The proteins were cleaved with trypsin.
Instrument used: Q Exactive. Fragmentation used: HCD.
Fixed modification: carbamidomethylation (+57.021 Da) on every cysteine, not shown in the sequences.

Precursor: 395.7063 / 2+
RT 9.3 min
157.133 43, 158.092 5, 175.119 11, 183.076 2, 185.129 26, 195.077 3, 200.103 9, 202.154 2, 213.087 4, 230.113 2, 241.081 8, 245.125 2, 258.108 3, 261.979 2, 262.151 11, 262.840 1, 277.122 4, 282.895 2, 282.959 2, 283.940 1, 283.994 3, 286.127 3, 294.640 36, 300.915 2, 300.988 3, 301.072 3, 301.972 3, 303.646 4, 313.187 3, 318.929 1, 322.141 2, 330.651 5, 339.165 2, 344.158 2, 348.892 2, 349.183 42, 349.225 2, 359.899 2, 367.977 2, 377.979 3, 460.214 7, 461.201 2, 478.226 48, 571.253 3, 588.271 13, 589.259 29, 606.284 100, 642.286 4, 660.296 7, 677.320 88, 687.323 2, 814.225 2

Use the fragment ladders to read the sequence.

Taking the precursor at m/z 395.7063 with its charge of 2+, we get a neutral mass of 789.398 Da.

The y-ion series, read from the C-terminus, with a start of 19.018 (water plus a proton):
y1 175.119: +156.101 = R
y2 262.151: +87.032 = S
y3 349.183: +87.032 = S
y4 478.226: +129.043 = E
y5 606.284: +128.058 = Q
y6 677.320: +71.036 = A
Difference between MH+ and the last y ion: 113.09 = L/I

b series | from N-terminus | start H+ (1.007):
b2 185.129: +184.122 = possibly A + L/I
b3 313.187: +128.058 = Q

LAQESSR, calculated mass 789.398 Da, is the peptide that was matched. These steps cannot tell L from I.

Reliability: almost certain
What each peak is: a2 = 157.133, y1-NH3 = 158.092, y1 = 175.119, b2 = 185.129, internal AQ = 200.103, internal QE-CO = 230.113, y2-NH3 = 245.125, internal QE = 258.108, y2 = 262.151, y5-H2O++ = 294.640, y5++ = 303.646, b3 = 313.187, y6-NH3++ = 330.651, y6++ = 339.165, y3 = 349.183, y4-H2O = 460.214, y4-NH3 = 461.201, y4 = 478.226, y5-H2O = 588.271, y5-NH3 = 589.259, y5 = 606.284, y6-NH3 = 660.296, y6 = 677.320